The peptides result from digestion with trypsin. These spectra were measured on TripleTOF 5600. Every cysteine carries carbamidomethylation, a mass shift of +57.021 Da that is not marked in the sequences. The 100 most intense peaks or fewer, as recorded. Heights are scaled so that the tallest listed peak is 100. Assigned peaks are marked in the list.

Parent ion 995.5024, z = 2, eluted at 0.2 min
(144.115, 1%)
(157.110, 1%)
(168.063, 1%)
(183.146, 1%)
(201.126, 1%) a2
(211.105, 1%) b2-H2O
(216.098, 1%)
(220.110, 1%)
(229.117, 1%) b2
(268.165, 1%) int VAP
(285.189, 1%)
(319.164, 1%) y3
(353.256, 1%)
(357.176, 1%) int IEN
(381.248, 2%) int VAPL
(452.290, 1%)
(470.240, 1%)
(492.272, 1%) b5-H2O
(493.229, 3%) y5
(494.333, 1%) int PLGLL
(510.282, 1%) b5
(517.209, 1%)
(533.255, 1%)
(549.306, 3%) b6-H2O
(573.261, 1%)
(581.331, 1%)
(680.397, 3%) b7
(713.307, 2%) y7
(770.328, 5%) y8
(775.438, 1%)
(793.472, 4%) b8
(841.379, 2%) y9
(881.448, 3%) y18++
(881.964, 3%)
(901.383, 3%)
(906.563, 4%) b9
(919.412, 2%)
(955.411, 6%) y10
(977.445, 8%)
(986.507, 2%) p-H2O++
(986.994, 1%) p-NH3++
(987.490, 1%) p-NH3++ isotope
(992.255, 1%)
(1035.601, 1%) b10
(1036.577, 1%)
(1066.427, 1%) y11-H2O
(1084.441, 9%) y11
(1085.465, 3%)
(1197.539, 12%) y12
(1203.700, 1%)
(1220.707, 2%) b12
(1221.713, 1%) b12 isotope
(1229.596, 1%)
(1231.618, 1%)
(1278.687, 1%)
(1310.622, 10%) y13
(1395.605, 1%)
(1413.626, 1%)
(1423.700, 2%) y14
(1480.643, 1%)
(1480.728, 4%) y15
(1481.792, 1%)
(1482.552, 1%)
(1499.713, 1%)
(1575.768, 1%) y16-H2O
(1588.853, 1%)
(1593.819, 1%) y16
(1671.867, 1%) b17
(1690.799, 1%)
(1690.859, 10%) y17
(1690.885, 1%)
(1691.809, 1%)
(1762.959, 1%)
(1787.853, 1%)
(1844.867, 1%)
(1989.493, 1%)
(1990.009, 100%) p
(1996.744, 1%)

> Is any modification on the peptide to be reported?
No reportable modification.

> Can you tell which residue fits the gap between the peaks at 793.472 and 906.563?
The residue matching the gap of 113.091 is leucine or isoleucine (L/I), residue mass 113.084.

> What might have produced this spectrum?
1) EVAPLGLLIENAGGYSSDGK, 90%

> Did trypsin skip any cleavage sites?
No.